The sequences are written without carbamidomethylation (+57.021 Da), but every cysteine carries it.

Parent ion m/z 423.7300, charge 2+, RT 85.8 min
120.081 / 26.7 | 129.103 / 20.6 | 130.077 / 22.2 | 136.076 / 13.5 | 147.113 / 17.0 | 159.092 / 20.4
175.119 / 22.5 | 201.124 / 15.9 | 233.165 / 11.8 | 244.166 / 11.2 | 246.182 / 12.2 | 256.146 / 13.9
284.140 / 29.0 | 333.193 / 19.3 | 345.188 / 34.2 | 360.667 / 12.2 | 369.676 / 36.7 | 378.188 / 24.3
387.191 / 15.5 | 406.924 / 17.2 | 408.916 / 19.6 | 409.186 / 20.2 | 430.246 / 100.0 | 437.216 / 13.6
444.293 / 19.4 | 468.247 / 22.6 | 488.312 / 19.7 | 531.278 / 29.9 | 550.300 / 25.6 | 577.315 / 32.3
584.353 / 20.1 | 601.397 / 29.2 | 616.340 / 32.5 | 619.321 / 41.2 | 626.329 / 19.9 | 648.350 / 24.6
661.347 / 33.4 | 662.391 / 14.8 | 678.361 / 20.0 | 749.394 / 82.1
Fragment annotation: 430.25 [y3], 749.39 [y6], 577.32 [y4], 120.08 [F immonium], 648.35 [y5], 129.10 [y1-H2O], 159.09 [W immonium], 333.19 [y2], 147.11 [y1]
Putative peptide: PTAFPWK
Reliability: secure
Modified residues: none
Theoretical neutral mass: 845.4436 Da
Error: +2.2 ppm
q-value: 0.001
Residues whose order the peaks leave open: none

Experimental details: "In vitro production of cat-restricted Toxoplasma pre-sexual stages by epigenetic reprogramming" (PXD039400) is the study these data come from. The study's record names Homo sapiens and Toxoplasma gondii RH. The digestion used trypsin. The spectra were recorded on Q Exactive HF.